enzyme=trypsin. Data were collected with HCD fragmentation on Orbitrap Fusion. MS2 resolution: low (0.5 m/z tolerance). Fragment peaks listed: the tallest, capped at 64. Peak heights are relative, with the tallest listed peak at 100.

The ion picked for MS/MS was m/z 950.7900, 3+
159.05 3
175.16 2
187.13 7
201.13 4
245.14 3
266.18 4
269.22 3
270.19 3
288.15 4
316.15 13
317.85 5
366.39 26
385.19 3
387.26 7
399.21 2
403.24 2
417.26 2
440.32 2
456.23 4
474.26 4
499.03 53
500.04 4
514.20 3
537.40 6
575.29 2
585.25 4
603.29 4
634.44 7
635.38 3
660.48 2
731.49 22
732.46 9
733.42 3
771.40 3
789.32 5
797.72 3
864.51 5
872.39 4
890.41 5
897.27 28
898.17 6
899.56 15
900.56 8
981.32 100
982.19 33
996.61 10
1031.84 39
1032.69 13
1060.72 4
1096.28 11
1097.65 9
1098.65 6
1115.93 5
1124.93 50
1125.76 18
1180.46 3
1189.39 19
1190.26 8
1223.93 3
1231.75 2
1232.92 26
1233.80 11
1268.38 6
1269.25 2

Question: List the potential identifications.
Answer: ADEASEGETPAPTRPEDTPPAPPPPPAR
Confidence: confident, 99%
Alternatives: none close

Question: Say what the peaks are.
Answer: 159.05 (a2), 175.16 (y1), 187.13 (b2), 269.22 (y5²⁺), 288.15 (a3), 316.15 (b3), 317.85 (y6²⁺), 366.39 (y7²⁺), 387.26 (b4), 440.32 (y4), 456.23 (b5-H2O), 474.26 (b5), 499.03 (y10²⁺), 537.40 (y5), 575.29 (a6), 585.25 (b6-H2O), 603.29 (b6), 634.44 (y6), 635.38 (y6 iso1), 731.49 (y7), 732.46 (y7 iso1), 771.40 (b8-H2O), 789.32 (b8), 872.39 (b9-H2O), 890.41 (b9), 897.27 (y17²⁺), 899.56 (y9), 900.56 (y9 iso1), 981.32 (y19²⁺), 996.61 (y10), 1031.84 (y20²⁺), 1060.72 (b21²⁺), 1096.28 (y21²⁺), 1097.65 (y11), 1098.65 (y11 iso1), 1124.93 (y22²⁺), 1189.39 (y23²⁺), 1232.92 (y24²⁺), 1268.38 (y25²⁺)

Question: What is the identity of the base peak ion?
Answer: m/z 981.32 corresponds to y19²⁺, i.e. the last 19 residues (PAPTRPEDTPPAPPPPPAR), charge 2+.

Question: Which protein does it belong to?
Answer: F-box only protein 46 (Fbxo46, Q8BG80), residues 330 to 357.

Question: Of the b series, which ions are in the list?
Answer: b2, b3, b4, b5, b6, b8, b9 and b21.

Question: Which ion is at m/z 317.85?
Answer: That peak, m/z 317.85, is y6²⁺: the last 6 residues (PPPPAR), charge 2+.